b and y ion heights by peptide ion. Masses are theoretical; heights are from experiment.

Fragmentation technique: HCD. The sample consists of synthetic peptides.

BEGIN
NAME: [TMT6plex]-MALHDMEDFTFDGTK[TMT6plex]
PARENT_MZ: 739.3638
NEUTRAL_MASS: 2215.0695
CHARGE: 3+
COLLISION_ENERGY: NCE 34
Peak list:
341.699 11% = b4 2+
361.211 2% = b1
376.276 13% = y1
399.212 74% = b5 2+
432.248 7% = b2
464.733 17% = b6 2+
477.323 8% = y2
529.254 27% = b7 2+
534.345 46% = y3
545.332 21% = b3
586.768 100% = b8 2+
649.372 37% = y4
660.302 11% = b9 2+
682.391 9% = b4
710.826 6% = b10 2+
796.440 29% = y5
797.418 15% = b5
841.873 2% = b12 2+
897.488 19% = y6
928.458 3% = b6
1044.556 6% = y7
1057.501 2% = b7
1159.583 4% = y8
1172.528 5% = b8
1288.626 2% = y9
END

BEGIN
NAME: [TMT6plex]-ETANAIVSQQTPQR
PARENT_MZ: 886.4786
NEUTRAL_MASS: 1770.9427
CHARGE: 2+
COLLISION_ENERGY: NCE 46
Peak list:
175.119 62% = y1
303.178 4% = y2
359.213 86% = b1
400.230 43% = y3
460.260 51% = b2
472.251 2% = y8 2+
501.278 10% = y4
531.298 36% = b3
629.337 7% = y5
645.341 100% = b4
716.378 97% = b5
757.395 4% = y6
829.462 36% = b6
844.427 7% = y7
928.530 8% = b7
943.496 6% = y8
1015.562 3% = b8
1056.580 3% = y9
1127.617 3% = y10
1241.660 1% = y11
1312.697 2% = y12
1413.745 2% = y13
END

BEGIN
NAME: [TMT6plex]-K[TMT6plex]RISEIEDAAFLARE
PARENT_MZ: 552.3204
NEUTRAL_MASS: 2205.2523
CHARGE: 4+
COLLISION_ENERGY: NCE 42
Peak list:
148.060 4% = y1
248.515 2% = b2 3+
294.218 3% = b1 2+
304.162 7% = y2
315.220 2% = b4 3+
358.234 31% = b5 3+
372.268 5% = b2 2+
375.199 42% = y3
395.929 5% = b6 3+
438.943 15% = b7 3+
472.326 3% = b4 2+
477.285 59% = b8 3+
488.283 61% = y4
500.964 4% = b9 3+
536.848 40% = b5 2+
587.428 1% = b1
593.390 9% = b6 2+
635.351 45% = y5
657.911 16% = b7 2+
706.388 26% = y6
715.424 100% = b8 2+
750.943 15% = b9 2+
777.425 7% = y7
786.461 5% = b10 2+
892.452 4% = y8
END

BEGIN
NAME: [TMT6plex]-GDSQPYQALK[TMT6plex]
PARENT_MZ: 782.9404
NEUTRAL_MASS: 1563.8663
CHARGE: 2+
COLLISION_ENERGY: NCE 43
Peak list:
287.192 13% = b1
376.276 69% = y1
402.219 92% = b2
489.251 39% = b3
489.360 35% = y2
560.397 36% = y3
617.309 100% = b4
688.456 17% = y4
714.362 10% = b5
851.519 11% = y5
877.425 21% = b6
948.572 37% = y6
1005.484 23% = b7
1076.521 14% = b8
1163.662 5% = y8
1189.605 5% = b9
END

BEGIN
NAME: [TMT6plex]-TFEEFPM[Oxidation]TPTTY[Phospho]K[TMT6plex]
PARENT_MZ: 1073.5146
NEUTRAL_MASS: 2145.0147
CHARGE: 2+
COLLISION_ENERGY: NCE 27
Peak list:
331.218 9% = b1
376.276 24% = y1
478.286 9% = b2
607.329 25% = b3
619.305 10% = y2
632.298 3% = y8 2+
720.353 4% = y3
736.371 45% = b4
883.440 100% = b5
918.453 43% = y5
980.493 4% = b6
1019.501 30% = y6
1127.528 6% = b7
1228.576 19% = b8
1263.589 57% = y8
1410.658 10% = y9
1539.700 4% = y10
END

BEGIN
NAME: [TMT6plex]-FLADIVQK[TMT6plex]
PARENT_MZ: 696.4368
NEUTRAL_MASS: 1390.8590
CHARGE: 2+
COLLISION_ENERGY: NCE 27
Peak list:
376.276 37% = y1
377.239 57% = b1
490.323 40% = b2
504.334 42% = y2
561.360 27% = b3
603.403 38% = y3
676.387 100% = b4
716.487 91% = y4
789.471 26% = b5
831.514 24% = y5
888.539 19% = b6
902.551 34% = y6
1015.635 28% = y7
END

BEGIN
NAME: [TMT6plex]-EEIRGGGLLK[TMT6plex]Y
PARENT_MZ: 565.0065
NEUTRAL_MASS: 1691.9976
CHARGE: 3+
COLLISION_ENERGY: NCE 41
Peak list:
182.081 9% = y1
359.213 50% = b1
379.224 18% = b4 2+
407.735 3% = b5 2+
464.756 9% = b7 2+
488.255 100% = b2
521.298 14% = b8 2+
539.339 76% = y2
546.840 5% = y8 2+
577.840 13% = b9 2+
601.339 31% = b3
603.382 44% = y9 2+
652.423 42% = y3
667.903 11% = y10 2+
757.441 3% = b4
765.507 6% = y4
822.529 7% = y5
879.550 7% = y6
928.505 3% = b7
936.572 25% = y7
1041.589 7% = b8
1154.673 14% = b9
END

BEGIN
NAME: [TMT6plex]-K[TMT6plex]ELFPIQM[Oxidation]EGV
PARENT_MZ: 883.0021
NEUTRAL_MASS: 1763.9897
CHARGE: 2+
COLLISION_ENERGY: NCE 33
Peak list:
118.086 3% = y1
175.108 4% = y2
304.150 4% = y3
451.186 12% = y4
537.342 33% = b5 2+
579.244 7% = y5
587.428 13% = b1
593.884 53% = b6 2+
657.913 100% = b7 2+
716.471 21% = b2
731.431 24% = b8 2+
789.381 17% = y7
795.952 22% = b9 2+
824.463 9% = b10 2+
829.555 32% = b3
936.450 2% = y8
976.623 68% = b4
1073.676 6% = b5
1186.760 24% = b6
1314.819 12% = b7
END

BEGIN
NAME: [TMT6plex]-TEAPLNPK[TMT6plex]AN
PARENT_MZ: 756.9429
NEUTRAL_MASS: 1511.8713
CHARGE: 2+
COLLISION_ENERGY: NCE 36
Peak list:
331.218 23% = b1
460.260 93% = b2
531.298 100% = b3
628.350 14% = b4
655.398 64% = b8 2+
658.409 100% = y4
690.916 46% = b9 2+
741.434 40% = b5
772.451 30% = y5
855.477 94% = b6
885.536 8% = y6
952.530 4% = b7
982.588 68% = y7
1053.625 24% = y8
1182.668 14% = y9
END

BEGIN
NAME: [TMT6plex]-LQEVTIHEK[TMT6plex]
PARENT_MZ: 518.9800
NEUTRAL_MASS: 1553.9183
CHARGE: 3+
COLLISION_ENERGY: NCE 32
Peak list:
321.692 100% = y3 2+
343.254 4% = b1
376.276 45% = y1
378.234 15% = y4 2+
428.758 7% = y5 2+
471.313 8% = b2
478.292 8% = y6 2+
505.318 97% = y2
525.811 17% = b7 2+
590.332 10% = b8 2+
600.355 40% = b3
642.377 69% = y3
699.424 34% = b4
755.461 9% = y4
800.472 51% = b5
856.509 6% = y5
913.556 28% = b6
END

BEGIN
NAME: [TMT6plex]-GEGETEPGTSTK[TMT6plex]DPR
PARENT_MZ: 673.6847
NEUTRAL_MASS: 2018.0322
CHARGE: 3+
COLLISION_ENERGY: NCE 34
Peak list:
175.119 3% = y1
272.172 100% = y2
416.234 1% = b2
594.333 2% = y9 2+
832.389 2% = b6
874.441 42% = b13 2+
END

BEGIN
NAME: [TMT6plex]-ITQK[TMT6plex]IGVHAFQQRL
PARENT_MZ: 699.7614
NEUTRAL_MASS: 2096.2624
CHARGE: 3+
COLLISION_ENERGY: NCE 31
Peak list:
343.254 60% = b1
450.246 30% = y7 2+
465.313 50% = b4 2+
521.855 50% = b5 2+
544.320 10% = y4
550.366 80% = b6 2+
572.361 10% = b3
599.900 100% = b7 2+
668.429 100% = b8 2+
691.389 50% = y5
703.948 50% = b9 2+
762.426 50% = y6
763.462 40% = y11 2+
777.482 20% = b10 2+
827.491 10% = y12 2+
841.511 30% = b11 2+
878.015 80% = y13 2+
899.485 70% = y7
905.541 20% = b12 2+
998.553 20% = y8
1055.574 40% = y9
1168.659 10% = y10
END

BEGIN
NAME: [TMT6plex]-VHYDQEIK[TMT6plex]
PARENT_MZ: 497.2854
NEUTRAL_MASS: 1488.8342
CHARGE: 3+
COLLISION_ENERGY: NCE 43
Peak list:
233.652 29% = b2 2+
315.184 6% = b3 2+
329.239 100% = b1
372.698 59% = b4 2+
376.276 91% = y1
436.727 7% = b5 2+
466.298 92% = b2
489.360 37% = y2
618.402 11% = y3
629.361 4% = b3
744.388 14% = b4
746.461 4% = y4
861.488 2% = y5
872.446 2% = b5
END

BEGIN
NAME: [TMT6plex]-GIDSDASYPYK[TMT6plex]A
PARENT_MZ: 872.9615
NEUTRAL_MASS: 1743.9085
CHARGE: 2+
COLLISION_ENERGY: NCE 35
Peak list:
287.192 27% = b1
400.276 18% = b2
447.313 32% = y2
515.303 75% = b3
602.335 7% = b4
610.376 6% = y3
707.429 100% = y4
717.362 62% = b5
788.399 19% = b6
828.438 19% = b11 2+
870.492 17% = y5
875.431 36% = b7
957.524 10% = y6
1028.561 18% = y7
1038.494 25% = b8
1135.547 2% = b9
1143.588 2% = y8
1230.620 11% = y9
1298.610 5% = b10
1345.647 4% = y10
END